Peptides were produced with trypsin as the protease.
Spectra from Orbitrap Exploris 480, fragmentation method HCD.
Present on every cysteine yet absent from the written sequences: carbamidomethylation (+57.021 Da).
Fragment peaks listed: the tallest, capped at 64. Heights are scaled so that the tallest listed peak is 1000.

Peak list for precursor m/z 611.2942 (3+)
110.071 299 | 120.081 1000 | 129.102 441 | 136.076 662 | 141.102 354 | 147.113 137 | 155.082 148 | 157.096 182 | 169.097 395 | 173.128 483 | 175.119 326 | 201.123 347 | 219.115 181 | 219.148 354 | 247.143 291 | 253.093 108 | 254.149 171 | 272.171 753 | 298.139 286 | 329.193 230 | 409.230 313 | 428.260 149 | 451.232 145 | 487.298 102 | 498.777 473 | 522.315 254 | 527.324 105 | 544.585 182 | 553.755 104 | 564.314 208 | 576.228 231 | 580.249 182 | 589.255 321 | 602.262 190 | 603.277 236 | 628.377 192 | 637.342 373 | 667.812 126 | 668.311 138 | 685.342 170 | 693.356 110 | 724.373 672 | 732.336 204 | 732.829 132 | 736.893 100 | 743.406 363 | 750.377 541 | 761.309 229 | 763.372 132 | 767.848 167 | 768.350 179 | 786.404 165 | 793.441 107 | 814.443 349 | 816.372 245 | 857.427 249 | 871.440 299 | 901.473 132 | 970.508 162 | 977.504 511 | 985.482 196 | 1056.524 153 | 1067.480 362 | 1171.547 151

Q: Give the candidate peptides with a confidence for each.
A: LSPAEYDANFSDLHPR
Estimated confidence: 99%
Could also be: -

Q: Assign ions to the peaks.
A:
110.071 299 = imm H | 120.081 1000 = imm F | 129.102 441 = unknown | 136.076 662 = imm Y | 141.102 354 = int PA-CO | 147.113 137 = unknown | 155.082 148 = unknown | 157.096 182 = unknown | 169.097 395 = int PA | 173.128 483 = a2 | 175.119 326 = y1 | 201.123 347 = b2 | 219.115 181 = unknown | 219.148 354 = unknown | 247.143 291 = unknown | 253.093 108 = unknown | 254.149 171 = unknown | 272.171 753 = y2 | 298.139 286 = int PAE | 329.193 230 = unknown | 409.230 313 = y3 | 428.260 149 = unknown | 451.232 145 = unknown | 487.298 102 = unknown | 498.777 473 = unknown | 522.315 254 = y4 | 527.324 105 = unknown | 544.585 182 = y14^3 | 553.755 104 = unknown | 564.314 208 = unknown | 576.228 231 = int PAEYD | 580.249 182 = unknown | 589.255 321 = unknown | 602.262 190 = unknown | 603.277 236 = unknown | 628.377 192 = unknown | 637.342 373 = y5 | 667.812 126 = y11^2 | 668.311 138 = y11^2 13C | 685.342 170 = unknown | 693.356 110 = unknown | 724.373 672 = y6 | 732.336 204 = y12^2 | 732.829 132 = unknown | 736.893 100 = unknown | 743.406 363 = unknown | 750.377 541 = unknown | 761.309 229 = unknown | 763.372 132 = unknown | 767.848 167 = y13^2 | 768.350 179 = y13^2 13C | 786.404 165 = unknown | 793.441 107 = unknown | 814.443 349 = unknown | 816.372 245 = y14^2 | 857.427 249 = unknown | 871.440 299 = y7 | 901.473 132 = unknown | 970.508 162 = unknown | 977.504 511 = unknown | 985.482 196 = y8 | 1056.524 153 = y9 | 1067.480 362 = unknown | 1171.547 151 = y10